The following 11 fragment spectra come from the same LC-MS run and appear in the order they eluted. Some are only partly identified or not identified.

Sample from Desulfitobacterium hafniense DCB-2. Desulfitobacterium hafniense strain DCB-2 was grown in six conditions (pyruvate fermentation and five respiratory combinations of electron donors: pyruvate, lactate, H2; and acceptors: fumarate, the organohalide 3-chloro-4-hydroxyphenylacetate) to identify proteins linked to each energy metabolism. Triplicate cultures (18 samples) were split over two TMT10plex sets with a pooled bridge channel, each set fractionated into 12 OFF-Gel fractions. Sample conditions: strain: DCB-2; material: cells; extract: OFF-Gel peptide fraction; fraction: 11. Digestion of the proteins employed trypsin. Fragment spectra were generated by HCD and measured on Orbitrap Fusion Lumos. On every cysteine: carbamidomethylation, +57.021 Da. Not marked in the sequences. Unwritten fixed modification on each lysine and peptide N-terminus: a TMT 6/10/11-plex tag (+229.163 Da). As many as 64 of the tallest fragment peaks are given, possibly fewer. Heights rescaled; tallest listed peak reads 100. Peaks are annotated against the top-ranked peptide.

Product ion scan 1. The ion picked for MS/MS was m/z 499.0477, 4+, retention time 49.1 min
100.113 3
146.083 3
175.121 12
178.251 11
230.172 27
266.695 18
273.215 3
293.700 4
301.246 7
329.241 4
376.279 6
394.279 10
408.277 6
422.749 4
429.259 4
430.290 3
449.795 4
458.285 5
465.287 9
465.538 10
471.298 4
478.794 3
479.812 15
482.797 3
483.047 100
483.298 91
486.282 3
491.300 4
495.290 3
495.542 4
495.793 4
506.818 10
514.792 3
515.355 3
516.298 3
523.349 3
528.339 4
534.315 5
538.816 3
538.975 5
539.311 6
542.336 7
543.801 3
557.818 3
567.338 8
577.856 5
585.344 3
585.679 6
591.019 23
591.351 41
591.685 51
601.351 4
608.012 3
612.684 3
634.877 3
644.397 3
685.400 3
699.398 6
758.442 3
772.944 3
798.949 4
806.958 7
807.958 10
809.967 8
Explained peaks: 175.121 = y1 +R | 266.695 = y2(2+) +K | 516.298 = y7(2+) | 329.241 = b1 +V | 458.285 = b2 +E | 408.277 = b3(2+) +K | 538.816 = b5(2+) +M(ox)N | 515.355 = y2-NH3 | 644.397 = y3-NH3 | 758.442 = y4-NH3 | 301.246 = a1 | 430.290 = a2 | 483.047 = precursor-CH4SO(4+) | 230.172 = tag ion | 483.298 = precursor-CH4SO(4+) iso1
Peptide matches:
1. VEKM(ox)NAANEKR - 85%
2. other - 15%

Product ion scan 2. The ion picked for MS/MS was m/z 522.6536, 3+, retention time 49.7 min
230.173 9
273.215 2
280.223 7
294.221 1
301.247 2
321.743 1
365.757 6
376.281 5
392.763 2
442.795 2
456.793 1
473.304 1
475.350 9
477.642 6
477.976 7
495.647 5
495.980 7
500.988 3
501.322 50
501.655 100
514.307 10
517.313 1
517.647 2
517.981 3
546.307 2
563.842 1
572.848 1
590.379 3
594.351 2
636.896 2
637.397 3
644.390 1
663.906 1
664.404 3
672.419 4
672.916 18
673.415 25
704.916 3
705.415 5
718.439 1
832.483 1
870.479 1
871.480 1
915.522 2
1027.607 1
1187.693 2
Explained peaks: 376.281 = y1 +K | 475.350 = y2 +V | 590.379 = y3 +D | 718.439 = y4 +Q | 832.483 = y5 +N | 294.221 = b1(2+) +K | 546.307 = b5(2+) | 915.522 = y6-CH4SO | 1027.607 = b5-CH4SO | 501.322 = precursor-CH4SO(3+) | 230.173 = tag ion
Peptide matches:
1. KM(ox)NQDVK - 90%

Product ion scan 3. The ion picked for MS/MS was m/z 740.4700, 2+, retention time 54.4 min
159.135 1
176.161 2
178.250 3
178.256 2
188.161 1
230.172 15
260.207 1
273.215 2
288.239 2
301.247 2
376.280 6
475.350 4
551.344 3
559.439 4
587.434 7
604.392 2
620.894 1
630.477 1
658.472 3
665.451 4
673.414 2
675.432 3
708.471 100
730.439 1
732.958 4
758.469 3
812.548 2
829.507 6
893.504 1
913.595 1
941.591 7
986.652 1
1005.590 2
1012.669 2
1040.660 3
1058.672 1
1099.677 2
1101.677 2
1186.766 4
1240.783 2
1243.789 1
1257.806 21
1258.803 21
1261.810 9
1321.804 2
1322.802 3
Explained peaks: 376.280 = y1 +K | 475.350 = y2 +V | 604.392 = y3 +E | 675.432 = y4 +A | 893.504 = y6 +AM(ox) | 587.434 = b1 +K | 658.472 = b2 +A | 1005.590 = b5 +M(ox)AE | 758.469 = y5-CH4SO | 829.507 = y6-CH4SO | 812.548 = b4-CH4SO | 941.591 = b5-CH4SO | 1040.660 = b6-CH4SO | 559.439 = a1 | 630.477 = a2 | 708.471 = precursor-CH4SO(2+) | 230.172 = tag ion
Peptide matches:
1. KAM(ox)AEVK - 90%

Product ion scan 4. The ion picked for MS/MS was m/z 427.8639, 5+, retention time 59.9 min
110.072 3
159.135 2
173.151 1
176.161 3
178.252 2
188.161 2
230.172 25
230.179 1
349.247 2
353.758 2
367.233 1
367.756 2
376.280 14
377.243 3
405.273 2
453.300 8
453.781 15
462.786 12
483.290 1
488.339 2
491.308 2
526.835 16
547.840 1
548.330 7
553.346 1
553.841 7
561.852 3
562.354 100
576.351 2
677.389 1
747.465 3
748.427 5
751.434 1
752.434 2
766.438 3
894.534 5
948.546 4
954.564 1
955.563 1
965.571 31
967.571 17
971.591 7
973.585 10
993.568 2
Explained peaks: 376.280 = y1 +K | 488.339 = y4(2+) +LEK | 367.233 = b1 +H | 110.072 = H immonium | 230.172 = tag ion
Peptide matches:
1. HHAFTSHILEKK - 25%
2. other - 75%

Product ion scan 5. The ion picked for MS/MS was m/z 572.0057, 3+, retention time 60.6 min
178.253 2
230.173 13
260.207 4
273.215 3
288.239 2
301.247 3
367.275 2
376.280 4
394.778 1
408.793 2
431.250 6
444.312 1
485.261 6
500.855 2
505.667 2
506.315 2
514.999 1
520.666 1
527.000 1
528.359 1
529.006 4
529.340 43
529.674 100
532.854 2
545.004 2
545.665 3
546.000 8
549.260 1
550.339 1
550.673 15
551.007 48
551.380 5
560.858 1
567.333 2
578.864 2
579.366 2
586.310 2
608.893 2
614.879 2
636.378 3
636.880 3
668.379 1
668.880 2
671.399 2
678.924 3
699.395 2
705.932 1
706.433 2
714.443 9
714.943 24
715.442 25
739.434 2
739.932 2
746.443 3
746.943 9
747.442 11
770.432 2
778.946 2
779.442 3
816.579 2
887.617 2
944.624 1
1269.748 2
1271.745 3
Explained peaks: no ion series assigned
Peptide matches: unassigned

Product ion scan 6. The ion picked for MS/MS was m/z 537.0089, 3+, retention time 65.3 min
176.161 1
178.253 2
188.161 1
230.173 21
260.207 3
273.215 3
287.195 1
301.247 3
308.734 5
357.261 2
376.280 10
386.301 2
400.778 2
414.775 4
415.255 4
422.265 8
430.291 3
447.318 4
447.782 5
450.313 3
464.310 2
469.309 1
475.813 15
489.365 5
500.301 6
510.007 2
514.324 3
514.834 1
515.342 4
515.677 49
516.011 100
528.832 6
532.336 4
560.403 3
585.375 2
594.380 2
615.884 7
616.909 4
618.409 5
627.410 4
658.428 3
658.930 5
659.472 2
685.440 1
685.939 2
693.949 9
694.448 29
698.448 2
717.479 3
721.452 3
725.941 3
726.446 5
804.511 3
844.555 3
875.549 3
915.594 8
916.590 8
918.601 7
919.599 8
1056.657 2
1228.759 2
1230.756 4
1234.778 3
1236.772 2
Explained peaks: 376.280 = y1 +K | 489.365 = y2 +I | 618.409 = y3 +E | 717.479 = y4 +V | 804.511 = y5 +S | 875.549 = y6 +A | 616.909 = y7(2+) +K | 1056.657 = b6-CH4SO | 515.677 = precursor-CH4SO(3+) | 230.173 = tag ion
Peptide matches:
1. M(ox)KASVEIK - 90%

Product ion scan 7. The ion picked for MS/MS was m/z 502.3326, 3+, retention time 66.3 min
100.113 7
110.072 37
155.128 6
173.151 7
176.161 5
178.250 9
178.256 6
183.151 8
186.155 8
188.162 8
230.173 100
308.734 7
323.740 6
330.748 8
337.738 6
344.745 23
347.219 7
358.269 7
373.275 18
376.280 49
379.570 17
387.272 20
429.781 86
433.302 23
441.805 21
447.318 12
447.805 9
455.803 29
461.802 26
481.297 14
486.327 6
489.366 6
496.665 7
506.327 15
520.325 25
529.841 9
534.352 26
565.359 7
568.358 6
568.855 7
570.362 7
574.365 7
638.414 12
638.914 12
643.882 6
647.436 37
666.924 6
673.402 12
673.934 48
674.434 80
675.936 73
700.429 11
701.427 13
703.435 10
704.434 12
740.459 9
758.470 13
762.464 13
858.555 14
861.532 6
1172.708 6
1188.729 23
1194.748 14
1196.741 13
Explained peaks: 376.280 = y1 +K | 447.318 = y2 +A | 534.352 = y3 +S | 647.436 = y4 +I | 762.464 = y5 +D | 861.532 = y6 +V | 858.555 = b4 | 429.781 = b4(2+) | 486.327 = b5(2+) +I | 529.841 = b6(2+) +S | 565.359 = b7(2+) +A | 358.269 = y1-H2O | 230.173 = tag ion
Peptide matches:
1. GKVDISAK - 95%

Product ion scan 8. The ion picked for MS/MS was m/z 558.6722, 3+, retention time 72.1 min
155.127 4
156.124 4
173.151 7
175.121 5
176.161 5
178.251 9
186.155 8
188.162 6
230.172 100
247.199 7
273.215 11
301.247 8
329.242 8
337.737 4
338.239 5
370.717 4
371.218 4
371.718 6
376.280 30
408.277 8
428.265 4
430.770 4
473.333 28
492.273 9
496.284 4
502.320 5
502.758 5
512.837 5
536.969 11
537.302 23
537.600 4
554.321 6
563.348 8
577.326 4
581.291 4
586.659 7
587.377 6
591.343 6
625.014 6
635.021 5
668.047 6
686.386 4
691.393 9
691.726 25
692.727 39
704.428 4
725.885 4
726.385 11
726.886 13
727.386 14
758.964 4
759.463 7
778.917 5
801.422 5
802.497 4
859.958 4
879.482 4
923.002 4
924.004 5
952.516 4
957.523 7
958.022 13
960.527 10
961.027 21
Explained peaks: no ion series assigned
Peptide matches: none found

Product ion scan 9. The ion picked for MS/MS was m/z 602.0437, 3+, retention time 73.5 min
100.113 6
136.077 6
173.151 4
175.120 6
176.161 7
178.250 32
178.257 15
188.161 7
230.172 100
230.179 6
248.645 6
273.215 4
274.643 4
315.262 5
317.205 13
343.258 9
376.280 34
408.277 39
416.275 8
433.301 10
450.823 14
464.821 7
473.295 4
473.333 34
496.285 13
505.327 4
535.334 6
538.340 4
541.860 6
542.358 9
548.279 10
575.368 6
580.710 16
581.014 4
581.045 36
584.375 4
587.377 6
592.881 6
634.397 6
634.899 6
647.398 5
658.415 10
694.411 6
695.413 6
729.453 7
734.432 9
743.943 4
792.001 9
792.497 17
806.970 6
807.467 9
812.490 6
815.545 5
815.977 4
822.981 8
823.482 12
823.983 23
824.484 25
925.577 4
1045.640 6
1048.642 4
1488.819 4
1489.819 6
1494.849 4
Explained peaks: 376.280 = y1 +K | 473.333 = y2 +P | 587.377 = y3 +N | 658.415 = y4 +A | 729.453 = y5 +A | 343.258 = b1 +L | 815.545 = b3 +KD | 408.277 = b3(2+) | 464.821 = b4(2+) +I | 538.340 = b5(2+) +M(ox) | 812.490 = y6-CH4SO | 925.577 = y7-CH4SO | 315.262 = a1 | 580.710 = precursor-CH4SO(3+) | 230.172 = tag ion
Peptide matches:
1. LKDIM(ox)AANPK - 98%

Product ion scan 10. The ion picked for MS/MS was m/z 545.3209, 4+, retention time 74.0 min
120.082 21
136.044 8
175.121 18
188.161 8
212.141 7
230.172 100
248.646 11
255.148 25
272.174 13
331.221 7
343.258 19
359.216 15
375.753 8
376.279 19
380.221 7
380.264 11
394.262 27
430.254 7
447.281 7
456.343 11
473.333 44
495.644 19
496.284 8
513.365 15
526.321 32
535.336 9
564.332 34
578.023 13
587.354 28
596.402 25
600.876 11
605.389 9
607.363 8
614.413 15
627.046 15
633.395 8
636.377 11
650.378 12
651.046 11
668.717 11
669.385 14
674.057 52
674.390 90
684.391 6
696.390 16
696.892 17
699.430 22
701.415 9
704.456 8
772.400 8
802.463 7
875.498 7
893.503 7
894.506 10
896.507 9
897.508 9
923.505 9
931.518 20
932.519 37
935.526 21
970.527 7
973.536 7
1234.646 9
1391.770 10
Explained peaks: no ion series assigned
Peptide matches: unassigned

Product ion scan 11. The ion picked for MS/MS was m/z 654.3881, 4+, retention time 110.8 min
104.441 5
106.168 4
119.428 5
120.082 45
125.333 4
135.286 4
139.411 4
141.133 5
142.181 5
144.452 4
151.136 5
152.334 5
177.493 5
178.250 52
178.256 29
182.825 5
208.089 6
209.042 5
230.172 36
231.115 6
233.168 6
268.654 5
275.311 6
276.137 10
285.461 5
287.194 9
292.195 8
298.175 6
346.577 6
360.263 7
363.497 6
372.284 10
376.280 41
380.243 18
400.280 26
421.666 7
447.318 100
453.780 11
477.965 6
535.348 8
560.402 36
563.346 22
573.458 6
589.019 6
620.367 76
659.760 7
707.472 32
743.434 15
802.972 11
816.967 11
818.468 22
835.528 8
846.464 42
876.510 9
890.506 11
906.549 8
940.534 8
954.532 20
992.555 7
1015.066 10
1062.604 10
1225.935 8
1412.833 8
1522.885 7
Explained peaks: 376.280 = y1 +K | 447.318 = y2 +A | 560.402 = y3 +I | 707.472 = y4 +F | 835.528 = y5 +Q | 287.194 = b1 +G | 400.280 = b2 +L | 563.346 = b3 +Y | 620.367 = b4 +G | 846.464 = b6 +PE | 743.434 = b10(2+) | 816.967 = b11(2+) +F | 890.506 = b12(2+) +F | 954.532 = b13(2+) +Q | 372.284 = a2 | 535.348 = a3 | 818.468 = a6 | 276.137 = internal FQ | 120.082 = F immonium | 230.172 = tag ion
Peptide matches:
1. GLYGPEPQKGFFQFIAK - 99%